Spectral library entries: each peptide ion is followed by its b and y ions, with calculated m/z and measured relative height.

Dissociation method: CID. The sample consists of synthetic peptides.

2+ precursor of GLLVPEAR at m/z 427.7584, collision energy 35
pk 171.113 6 = b2 | pk 175.119 1 = y1 | pk 236.629 2 = y4(2+) | pk 246.156 1 = y2 | pk 284.197 23 = b3 | pk 286.164 1 = y5(2+) | pk 342.706 10 = y6(2+) | pk 375.199 1 = y3 | pk 383.265 70 = b4 | pk 399.248 1 = y7(2+)
pk 472.251 100 = y4 | pk 480.318 1 = b5 | pk 571.320 21 = y5 | pk 609.361 1 = b6 | pk 680.398 1 = b7 | pk 684.404 17 = y6 | pk 797.488 1 = y7

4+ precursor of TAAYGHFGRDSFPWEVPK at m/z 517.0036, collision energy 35
pk 147.113 1 = y1 | pk 172.121 1 = y3(2+) | pk 173.092 25 = b2 | pk 236.642 1 = y4(2+) | pk 244.129 12 = b3 | pk 244.166 12 = y2 | pk 301.140 1 = b6(2+) | pk 321.159 1 = b9(3+) | pk 329.682 1 = y5(2+) | pk 343.234 8 = y3
pk 359.502 1 = b10(3+) | pk 374.674 2 = b7(2+) | pk 378.208 22 = y6(2+) | pk 388.512 1 = b11(3+) | pk 403.185 1 = b8(2+) | pk 437.535 5 = b12(3+) | pk 451.742 4 = y7(2+) | pk 464.214 3 = b5 | pk 472.277 12 = y4 | pk 481.236 3 = b9(2+)
pk 488.914 6 = y12(3+) | pk 495.258 6 = y8(2+) | pk 534.600 5 = y13(3+) | pk 538.749 3 = b10(2+) | pk 553.607 15 = y14(3+) | pk 574.927 8 = b15(3+) | pk 640.301 8 = b17(3+) | pk 655.320 100 = y17(3+) | pk 655.799 100 = b12(2+) | pk 658.356 8 = y5
pk 659.333 11 = y11(2+) | pk 704.326 4 = b13(2+) | pk 732.867 16 = y12(2+) | pk 755.409 15 = y6 | pk 797.365 5 = b14(2+) | pk 801.397 1 = y13(2+) | pk 805.363 1 = b8 | pk 829.907 10 = y14(2+) | pk 861.887 4 = b15(2+) | pk 902.477 1 = y7
pk 911.421 1 = b16(2+) | pk 911.439 1 = y15(2+) | pk 946.958 1 = y16(2+) | pk 989.509 1 = y8 | pk 1310.591 1 = b12

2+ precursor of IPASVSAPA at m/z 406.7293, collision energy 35
pk 187.108 6 = y2 | pk 211.144 43 = b2 | pk 258.145 5 = y3 | pk 282.181 16 = b3 | pk 345.177 6 = y4 | pk 369.213 44 = b4 | pk 444.245 29 = y5 | pk 531.277 20 = y6 | pk 555.314 5 = b6 | pk 602.314 100 = y7
pk 626.351 2 = b7 | pk 699.367 47 = y8 | pk 723.404 21 = b8

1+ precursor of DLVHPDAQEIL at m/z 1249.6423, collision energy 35
pk 374.229 1 = y3 | pk 465.246 42 = b4 | pk 502.287 2 = y4 | pk 562.298 3 = b5 | pk 573.324 4 = y5 | pk 677.325 27 = b6 | pk 688.351 1 = y6 | pk 748.362 28 = b7 | pk 785.404 100 = y7 | pk 876.421 45 = b8
pk 922.463 43 = y8 | pk 1005.464 86 = b9 | pk 1021.531 9 = y9 | pk 1118.548 89 = b10 | pk 1134.615 5 = y10

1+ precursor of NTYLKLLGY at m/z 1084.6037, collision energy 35
pk 352.187 1 = y3 | pk 379.161 12 = b3 | pk 465.271 1 = y4 | pk 492.245 17 = b4 | pk 593.366 10 = y5 | pk 620.340 8 = b5 | pk 706.450 10 = y6 | pk 733.424 52 = b6 | pk 846.508 100 = b7 | pk 869.513 4 = y7
pk 903.530 45 = b8 | pk 970.561 1 = y8

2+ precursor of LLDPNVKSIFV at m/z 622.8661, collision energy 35
pk 227.175 25 = b2 | pk 265.155 52 = y2 | pk 297.186 1 = y5(2+) | pk 342.202 54 = b3 | pk 378.239 2 = y3 | pk 403.742 1 = y7(2+) | pk 434.250 1 = b8(2+) | pk 439.255 7 = b4 | pk 452.269 21 = y8(2+) | pk 465.271 2 = y4
pk 490.792 7 = b9(2+) | pk 509.782 46 = y9(2+) | pk 553.298 2 = b5 | pk 564.327 62 = b10(2+) | pk 566.324 14 = y10(2+) | pk 593.366 19 = y5 | pk 652.366 44 = b6 | pk 692.434 3 = y6 | pk 780.461 4 = b7 | pk 806.477 3 = y7
pk 867.493 4 = b8 | pk 903.530 100 = y8 | pk 980.578 100 = b9 | pk 1018.557 74 = y9 | pk 1127.646 16 = b10 | pk 1131.641 2 = y10